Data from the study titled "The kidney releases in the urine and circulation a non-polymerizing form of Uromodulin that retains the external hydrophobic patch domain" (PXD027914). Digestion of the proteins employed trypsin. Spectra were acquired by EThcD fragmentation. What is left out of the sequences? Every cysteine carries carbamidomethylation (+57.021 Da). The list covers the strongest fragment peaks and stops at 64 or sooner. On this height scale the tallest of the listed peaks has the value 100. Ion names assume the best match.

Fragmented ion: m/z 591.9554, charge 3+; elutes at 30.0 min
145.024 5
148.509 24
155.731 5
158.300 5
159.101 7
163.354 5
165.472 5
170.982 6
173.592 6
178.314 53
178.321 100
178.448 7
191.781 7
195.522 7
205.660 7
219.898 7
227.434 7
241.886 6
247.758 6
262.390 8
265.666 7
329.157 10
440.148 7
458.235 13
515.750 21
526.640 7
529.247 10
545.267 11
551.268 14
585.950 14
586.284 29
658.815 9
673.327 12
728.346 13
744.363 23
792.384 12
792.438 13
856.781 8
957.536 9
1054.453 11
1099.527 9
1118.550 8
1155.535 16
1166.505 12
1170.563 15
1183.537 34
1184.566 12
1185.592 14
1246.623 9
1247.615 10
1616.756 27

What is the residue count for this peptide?
Length: 17 residues.

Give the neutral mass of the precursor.
Applying (m/z − 1.00728) × 3 yields 1772.844 Da.

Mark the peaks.
586.28 (prec-NH3 3+), 1616.76 (c16), 744.36 (y7), 515.75 (b10 2+), 1170.56 (z12), 585.95 (prec-H2O 3+), 551.27 (b11 2+), 728.35 (z7), 458.24 (y4), 792.38 (z15 2+), 673.33 (y6), 545.27 (y5), 529.25 (z5), 329.16 (c3), 658.82 (b13 2+), 1099.53 (z11), 1246.62 (c12), 1118.55 (c11), 159.10 (z1)

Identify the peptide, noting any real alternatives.
SSHYIASNGIAQSPEGR (0.99)

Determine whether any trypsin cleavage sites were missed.
Zero.

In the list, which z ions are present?
z1, z5, z7, z11, z12 and z15.

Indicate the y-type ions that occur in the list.
y4, y5, y6 and y7.

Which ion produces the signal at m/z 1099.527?
mz=1099.527; ion=z11; description=the last 11 residues (SNGIAQSPEGR), charge 1+